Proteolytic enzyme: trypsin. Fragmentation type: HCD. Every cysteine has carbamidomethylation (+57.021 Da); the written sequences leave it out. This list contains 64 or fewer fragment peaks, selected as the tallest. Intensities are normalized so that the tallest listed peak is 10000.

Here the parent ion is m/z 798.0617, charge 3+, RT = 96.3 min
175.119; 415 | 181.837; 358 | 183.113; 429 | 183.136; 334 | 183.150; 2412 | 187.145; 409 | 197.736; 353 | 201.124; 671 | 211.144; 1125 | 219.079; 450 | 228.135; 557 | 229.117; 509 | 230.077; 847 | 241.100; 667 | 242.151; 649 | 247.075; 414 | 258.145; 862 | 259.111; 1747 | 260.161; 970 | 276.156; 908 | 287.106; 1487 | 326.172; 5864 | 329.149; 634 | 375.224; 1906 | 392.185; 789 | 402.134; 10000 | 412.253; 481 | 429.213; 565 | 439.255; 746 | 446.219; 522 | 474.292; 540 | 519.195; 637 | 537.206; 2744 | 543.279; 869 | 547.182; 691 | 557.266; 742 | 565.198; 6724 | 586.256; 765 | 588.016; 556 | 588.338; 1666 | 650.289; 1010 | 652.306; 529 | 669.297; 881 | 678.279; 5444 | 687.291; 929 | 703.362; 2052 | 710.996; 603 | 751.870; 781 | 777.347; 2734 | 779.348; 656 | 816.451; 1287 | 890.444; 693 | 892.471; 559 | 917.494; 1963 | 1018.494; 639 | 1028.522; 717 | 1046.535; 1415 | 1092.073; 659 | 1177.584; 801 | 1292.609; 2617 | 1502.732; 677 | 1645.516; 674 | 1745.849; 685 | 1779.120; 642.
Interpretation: [Delta:H(2)C(2)]-EMDYIVLPIDMETIDNVVEK [0.90]
Modifications: an acetaldehyde adduct on the N-terminus; Precursor error: +1.8 ppm; Intensity explained: 76%; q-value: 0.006; Precursor neutral mass: 2391.163 Da
Annotated peaks: 183.15 [LP-CO internal], 201.12 [ID-CO internal], 211.14 [LP internal], 219.08 [MD-CO internal], 229.12 [ID internal], 230.08 [DN internal], 247.08 [MD internal], 258.15 [y2-H2O], 259.11 [a2], 276.16 [y2], 287.11 [b2], 326.17 [PID internal], 329.15 [DNV internal], 375.22 [y3], 392.19 [DYI internal], 402.13 [b3], 439.26 [LPID internal], 474.29 [y4], 547.18 [b4-H2O], 565.20 [b4], 586.26 [PIDME internal], 588.34 [y5], 650.29 [a5], 678.28 [b5], 703.36 [y6], 751.87 [y13++], 777.35 [b6], 816.45 [y7], 890.44 [b7], 917.49 [y8], 1028.52 [y9-H2O], 1046.54 [y9], 1177.58 [y10], 1292.61 [y11], 1502.73 [y13]